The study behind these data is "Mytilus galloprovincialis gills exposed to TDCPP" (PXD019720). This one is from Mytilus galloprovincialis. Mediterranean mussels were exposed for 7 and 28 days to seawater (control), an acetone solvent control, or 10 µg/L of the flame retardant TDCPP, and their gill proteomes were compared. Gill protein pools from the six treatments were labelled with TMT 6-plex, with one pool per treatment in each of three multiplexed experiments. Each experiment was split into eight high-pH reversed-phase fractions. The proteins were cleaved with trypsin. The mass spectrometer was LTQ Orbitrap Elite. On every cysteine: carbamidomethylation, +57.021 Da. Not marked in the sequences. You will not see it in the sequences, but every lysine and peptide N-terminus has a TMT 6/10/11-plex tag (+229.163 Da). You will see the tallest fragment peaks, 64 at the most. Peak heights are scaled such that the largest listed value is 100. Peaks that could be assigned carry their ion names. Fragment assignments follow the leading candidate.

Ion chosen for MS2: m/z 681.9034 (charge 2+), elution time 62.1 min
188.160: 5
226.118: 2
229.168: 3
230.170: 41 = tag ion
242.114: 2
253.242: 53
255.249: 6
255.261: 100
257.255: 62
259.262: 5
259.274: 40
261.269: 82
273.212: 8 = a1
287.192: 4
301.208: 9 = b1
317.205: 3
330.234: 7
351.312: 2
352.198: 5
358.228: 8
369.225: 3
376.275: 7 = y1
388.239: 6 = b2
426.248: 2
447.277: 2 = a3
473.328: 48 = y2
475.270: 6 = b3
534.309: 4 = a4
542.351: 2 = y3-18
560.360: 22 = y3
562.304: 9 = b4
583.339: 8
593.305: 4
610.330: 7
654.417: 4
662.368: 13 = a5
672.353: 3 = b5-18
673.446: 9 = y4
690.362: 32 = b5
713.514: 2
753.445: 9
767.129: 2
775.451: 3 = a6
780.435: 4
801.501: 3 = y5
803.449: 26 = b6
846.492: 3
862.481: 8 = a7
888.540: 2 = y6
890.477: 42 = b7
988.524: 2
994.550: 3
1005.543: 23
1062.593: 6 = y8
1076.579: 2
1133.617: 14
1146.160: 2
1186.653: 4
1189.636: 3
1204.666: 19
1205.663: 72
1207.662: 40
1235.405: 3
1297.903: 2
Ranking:
* ASSSQLSPK - 99%
Modified residues: only the fixed ones
Precursor error: +0.2 ppm
Intensity explained: 33%
Bonds covered: 8 of 8
Protein match: Paramyosin (catchin, Q9U0S5)
Species: Mytilus galloprovincialis
Residues the ladder does not order: none
Further peaks fit a co-eluting peptide: GAPQVAPSGPPR/2 at m/z 681.89, with b2 = 358.228; y3 = 369.225; y4 = 426.248; b4 = 583.339; y6 = 610.330; b6 = 753.445; y8 = 780.435; b9 = 994.550; y10 = 1005.543; y11 = 1076.579